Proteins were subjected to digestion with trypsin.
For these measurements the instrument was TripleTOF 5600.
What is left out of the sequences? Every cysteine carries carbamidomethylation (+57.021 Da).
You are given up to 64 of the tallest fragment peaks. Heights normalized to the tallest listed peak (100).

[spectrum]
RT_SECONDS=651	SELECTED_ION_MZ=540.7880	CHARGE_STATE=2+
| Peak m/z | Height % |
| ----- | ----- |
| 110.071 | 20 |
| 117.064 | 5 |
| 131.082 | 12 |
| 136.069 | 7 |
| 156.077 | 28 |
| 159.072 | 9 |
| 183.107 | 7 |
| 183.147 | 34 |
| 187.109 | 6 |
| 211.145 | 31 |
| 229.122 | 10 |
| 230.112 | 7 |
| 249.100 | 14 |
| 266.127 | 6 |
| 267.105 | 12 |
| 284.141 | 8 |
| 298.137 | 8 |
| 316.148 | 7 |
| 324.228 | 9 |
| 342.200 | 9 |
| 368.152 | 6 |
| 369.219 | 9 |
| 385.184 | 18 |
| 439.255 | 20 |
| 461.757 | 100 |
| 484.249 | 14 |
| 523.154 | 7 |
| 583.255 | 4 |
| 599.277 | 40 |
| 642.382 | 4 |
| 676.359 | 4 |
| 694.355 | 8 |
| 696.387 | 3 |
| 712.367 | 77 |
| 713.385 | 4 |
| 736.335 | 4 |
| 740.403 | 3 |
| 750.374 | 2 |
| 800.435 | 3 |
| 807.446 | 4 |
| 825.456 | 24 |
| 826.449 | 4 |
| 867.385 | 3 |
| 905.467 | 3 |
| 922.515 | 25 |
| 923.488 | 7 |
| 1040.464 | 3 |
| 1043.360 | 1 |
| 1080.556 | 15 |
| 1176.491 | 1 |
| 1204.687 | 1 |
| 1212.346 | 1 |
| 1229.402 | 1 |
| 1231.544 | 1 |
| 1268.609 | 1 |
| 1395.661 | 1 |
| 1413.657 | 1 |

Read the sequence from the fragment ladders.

Precursor record: m/z 540.7880 | charge 2+ | neutral mass 1079.561 Da.

y series read C-terminus first; origin at water plus a proton (19.018):
y1 156.077: +137.059 = H
y2 284.141: +128.064 = Q
y3 385.184: +101.043 = T
y4 484.249: +99.065 = V
y5 599.277: +115.028 = D
y6 712.367: +113.090 = L/I
y7 825.456: +113.089 = L/I
y8 922.515: +97.059 = P
The last y ion falls 158.05 short of MH+, which corresponds to a gap that could be A + S, or G + T

b ladder from the N-terminus, baseline proton = 1.007:
b ion 369.219: +368.212 = a stretch of undetermined residues
b ion 696.387: +327.168 = a stretch of undetermined residues
Difference between MH+ less water and the last b ion: 366.17 = a stretch of undetermined residues

What the steps support is {158.05}PLLDVTQH; they leave the rest open. Any L could be I.

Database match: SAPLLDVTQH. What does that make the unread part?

Gap 158.05 -> SA (158.069)
The whole peptide comes to 1079.561 Da, against 1079.561 measured.

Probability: 99%
Assignments:
Imm-H: 110.071
a2: 131.082
y1: 156.077
int. PL: 211.145
y2-H2O: 266.127
y2-NH3: 267.105
y2: 284.141
int. PLL: 324.228
y3-NH3: 368.152
b4: 369.219
y3: 385.184
int. PLLD: 439.255
y8²⁺: 461.757
y4: 484.249
y5: 599.277
y6-H2O: 694.355
b7: 696.387
y6: 712.367
y7-H2O: 807.446
y7: 825.456
y8-NH3: 905.467
y8: 922.515